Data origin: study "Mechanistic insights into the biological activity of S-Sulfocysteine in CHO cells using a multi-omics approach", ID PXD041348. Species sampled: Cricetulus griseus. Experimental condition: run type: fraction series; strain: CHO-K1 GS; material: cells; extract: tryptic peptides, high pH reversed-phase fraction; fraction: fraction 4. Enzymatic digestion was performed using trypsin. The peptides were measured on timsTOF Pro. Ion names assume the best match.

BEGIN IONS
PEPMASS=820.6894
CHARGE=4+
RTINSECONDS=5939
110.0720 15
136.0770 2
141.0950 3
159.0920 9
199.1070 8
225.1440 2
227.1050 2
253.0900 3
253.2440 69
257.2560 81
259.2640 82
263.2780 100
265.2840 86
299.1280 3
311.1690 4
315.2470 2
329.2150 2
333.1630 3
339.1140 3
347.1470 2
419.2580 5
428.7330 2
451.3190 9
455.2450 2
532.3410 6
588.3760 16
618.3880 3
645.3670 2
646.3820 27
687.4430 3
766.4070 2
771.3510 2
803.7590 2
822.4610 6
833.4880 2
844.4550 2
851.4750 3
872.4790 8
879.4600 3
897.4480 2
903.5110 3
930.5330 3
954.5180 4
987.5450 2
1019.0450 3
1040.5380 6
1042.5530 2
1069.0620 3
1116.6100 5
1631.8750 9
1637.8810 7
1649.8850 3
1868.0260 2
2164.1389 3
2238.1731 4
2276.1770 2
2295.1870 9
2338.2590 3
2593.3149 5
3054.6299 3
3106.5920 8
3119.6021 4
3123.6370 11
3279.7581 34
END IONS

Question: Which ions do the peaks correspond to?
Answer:
mz,ion
451.3190,y1
588.3760,y2
687.4430,y3
930.5330,y5
1116.6100,y6
903.5110,y9 2+
1069.0620,y12 2+
2238.1731,y13
2295.1870,y14
419.2580,b1
532.3410,b2
646.3820,b3
872.4790,b5
2164.1389,b14
2593.3149,b17
618.3880,a3
3279.7581,p
110.0720,imm. H
159.0920,imm. W

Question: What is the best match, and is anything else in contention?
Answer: (tmtpro)-NLNPELGTDTDK(tmtpro)EQWNEVHK(tmtpro) - 0.99

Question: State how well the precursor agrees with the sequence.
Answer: theoretical_mz=820.6911; error=-2.1 ppm.

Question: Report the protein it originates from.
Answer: L-lactate dehydrogenase (I79_017480, G3I255), residues 263 to 282 (other genes whose proteins hold it: 1).

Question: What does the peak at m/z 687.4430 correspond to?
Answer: At m/z 687.4430: y3, corresponding to the last 3 residues (VHK), charge 1+.

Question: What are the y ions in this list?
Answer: y1, y2, y3, y5, y6, y9, y12, y13 and y14.